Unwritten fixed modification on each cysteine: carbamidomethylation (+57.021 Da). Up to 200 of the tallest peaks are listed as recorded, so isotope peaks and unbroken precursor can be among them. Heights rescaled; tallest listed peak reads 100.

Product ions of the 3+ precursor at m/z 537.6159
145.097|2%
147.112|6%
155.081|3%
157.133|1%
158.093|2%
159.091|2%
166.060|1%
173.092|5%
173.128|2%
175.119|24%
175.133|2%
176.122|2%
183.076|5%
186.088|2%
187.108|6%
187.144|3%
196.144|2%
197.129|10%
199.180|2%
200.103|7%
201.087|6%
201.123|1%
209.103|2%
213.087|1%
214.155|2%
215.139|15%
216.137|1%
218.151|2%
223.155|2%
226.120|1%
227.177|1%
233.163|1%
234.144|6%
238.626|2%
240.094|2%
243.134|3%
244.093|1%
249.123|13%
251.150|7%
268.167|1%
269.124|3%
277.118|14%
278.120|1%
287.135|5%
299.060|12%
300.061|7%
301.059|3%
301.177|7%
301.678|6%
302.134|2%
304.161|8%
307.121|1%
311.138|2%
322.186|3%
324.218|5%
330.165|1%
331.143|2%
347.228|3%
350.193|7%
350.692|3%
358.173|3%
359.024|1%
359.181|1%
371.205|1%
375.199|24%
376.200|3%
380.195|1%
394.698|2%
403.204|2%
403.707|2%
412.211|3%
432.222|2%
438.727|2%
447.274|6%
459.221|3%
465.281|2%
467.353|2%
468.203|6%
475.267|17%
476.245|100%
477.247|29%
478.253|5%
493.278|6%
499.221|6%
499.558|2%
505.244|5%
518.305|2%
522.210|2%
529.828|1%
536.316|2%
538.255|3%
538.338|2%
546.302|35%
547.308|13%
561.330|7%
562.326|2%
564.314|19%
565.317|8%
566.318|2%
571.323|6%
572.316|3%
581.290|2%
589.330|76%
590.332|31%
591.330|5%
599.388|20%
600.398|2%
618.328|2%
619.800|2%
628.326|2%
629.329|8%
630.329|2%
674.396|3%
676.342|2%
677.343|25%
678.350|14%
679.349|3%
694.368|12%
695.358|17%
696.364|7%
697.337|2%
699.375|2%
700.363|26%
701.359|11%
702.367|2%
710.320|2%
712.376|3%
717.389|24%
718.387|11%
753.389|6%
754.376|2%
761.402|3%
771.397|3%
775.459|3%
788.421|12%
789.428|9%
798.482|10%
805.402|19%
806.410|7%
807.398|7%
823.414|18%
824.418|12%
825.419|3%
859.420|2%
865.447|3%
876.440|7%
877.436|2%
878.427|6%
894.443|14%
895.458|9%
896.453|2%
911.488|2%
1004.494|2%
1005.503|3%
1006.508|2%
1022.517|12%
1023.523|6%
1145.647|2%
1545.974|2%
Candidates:
1. EILHAMQAQITAER (near certain, 99%)
PTMs: none | Molecular formula: C68H115N21O22S | Matched intensity: 71% | Backbone bonds with an ion: 11 of 13 | Protein match: Putative membrane protein with protease subunit (Bd2675, Q6MJU3) | Protein positions: 172-185 | Species: Bdellovibrio bacteriovorus
Peak identities: 175.119 y1, 304.161 y2, 375.199 y3, 476.245 y4, 238.626 y4++, 589.330 y5, 717.389 y6, 788.421 y7, 243.134 b2, 493.278 b4, 564.314 b5, 695.358 b6, 823.414 b7, 412.211 b7++, 894.443 b8, 1022.517 b9, 158.093 y1-NH3, 287.135 y2-NH3, 358.173 y3-NH3, 459.221 y4-NH3, 571.323 y5-H2O, 699.375 y6-H2O, 700.363 y6-NH3, 350.193 y6-H2O++, 771.397 y7-NH3, 619.800 y11-NH3++, 676.342 y12-NH3++, 475.267 b4-H2O, 546.302 b5-H2O, 677.343 b6-H2O, 805.402 b7-H2O, 403.204 b7-H2O++, 876.440 b8-H2O, 438.727 b8-H2O++, 1004.494 b9-H2O, 215.139 a2, 465.281 a4, 536.316 a5, 145.097 internal TA-CO, 155.081 internal TA-H2O, 173.092 internal TA, 183.076 internal AE-H2O, 199.180 internal IL-CO, 200.103 internal QA, 201.087 internal AE, 209.103 internal HA, 223.155 internal LH-CO, 227.177 internal IL, 251.150 internal LH, 302.134 internal TAE, 322.186 internal LHA, 331.143 internal AMQ, 468.203 internal HAMQ, 176.122 y1 13C, 350.692 y6-H2O++ 13C, 376.200 y3 13C, 477.247 y4 13C, 478.253 y4 13C2, 547.308 b5-H2O 13C, 565.317 b5 13C, 566.318 b5 13C2, 590.332 y5 13C, 591.330 y5 13C2, 678.350 b6-H2O 13C, 679.349 b6-H2O 13C2, 696.364 b6 13C, 718.387 y6 13C, 789.428 y7 13C, 806.410 b7-H2O 13C, 824.418 b7 13C, 825.419 b7 13C2, 877.436 b8-H2O 13C, 1005.503 b9-H2O 13C, 1006.508 b9-H2O 13C2, 1023.523 b9 13C

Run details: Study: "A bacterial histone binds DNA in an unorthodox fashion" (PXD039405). The sample was digested using trypsin. Ions fragmented via HCD.